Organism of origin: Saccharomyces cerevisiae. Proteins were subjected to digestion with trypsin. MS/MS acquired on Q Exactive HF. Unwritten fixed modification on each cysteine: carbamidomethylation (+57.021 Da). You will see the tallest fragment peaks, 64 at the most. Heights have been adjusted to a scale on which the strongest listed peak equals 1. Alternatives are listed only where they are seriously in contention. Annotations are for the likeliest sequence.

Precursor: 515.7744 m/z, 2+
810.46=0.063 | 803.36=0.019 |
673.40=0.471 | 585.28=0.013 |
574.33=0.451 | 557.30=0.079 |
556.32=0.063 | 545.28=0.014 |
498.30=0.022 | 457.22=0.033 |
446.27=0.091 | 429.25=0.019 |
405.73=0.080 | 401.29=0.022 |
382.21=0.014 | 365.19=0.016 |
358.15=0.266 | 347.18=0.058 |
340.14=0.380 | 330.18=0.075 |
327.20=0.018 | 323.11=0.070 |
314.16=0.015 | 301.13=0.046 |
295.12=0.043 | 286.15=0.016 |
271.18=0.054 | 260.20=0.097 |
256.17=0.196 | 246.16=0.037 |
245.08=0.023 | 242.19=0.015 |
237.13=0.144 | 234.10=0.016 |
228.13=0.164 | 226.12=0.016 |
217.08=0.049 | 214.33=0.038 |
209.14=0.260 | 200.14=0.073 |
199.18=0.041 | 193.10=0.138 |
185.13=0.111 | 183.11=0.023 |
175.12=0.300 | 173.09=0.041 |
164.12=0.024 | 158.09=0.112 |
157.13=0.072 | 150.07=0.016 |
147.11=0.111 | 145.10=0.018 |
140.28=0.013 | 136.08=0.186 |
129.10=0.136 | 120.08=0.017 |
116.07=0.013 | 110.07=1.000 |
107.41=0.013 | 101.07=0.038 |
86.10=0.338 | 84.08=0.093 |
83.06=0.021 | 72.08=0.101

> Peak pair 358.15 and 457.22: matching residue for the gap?
The residue mass of valine (V) is 99.07, which matches the gap of 99.07.

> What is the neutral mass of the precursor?
1029.534 Da; that is (m/z − 1.00728) times 2.

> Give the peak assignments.
175.12 y1+ +R, 246.16 y2+ +A, 446.27 y4+ +VT, 574.33 y5+ +Q, 673.40 y6+ +V, 810.46 y7+ +H, 405.73 y7++, 358.15 b3+ +GYH, 457.22 b4+ +V, 585.28 b5+ +Q, 158.09 y1-NH3+, 330.18 y3-NH3+, 429.25 y4-NH3+, 556.32 y5-H2O+, 557.30 y5-NH3+, 340.14 b3-H2O+, 193.10 a2+, 145.10 TA-CO internal, 173.09 TA internal, 200.14 VQ-CO internal, 209.14 HV-CO internal, 228.13 VQ internal, 237.13 HV internal, 301.13 YH internal, 327.20 VQV internal, 365.19 HVQ internal, 72.08 imm V, 101.07 imm Q, 110.07 imm H, 136.08 imm Y

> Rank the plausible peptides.
GYHVQVTAR (prob. 0.99)

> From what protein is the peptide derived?
Actin-binding protein (ABP1, P15891), residues 113 to 121.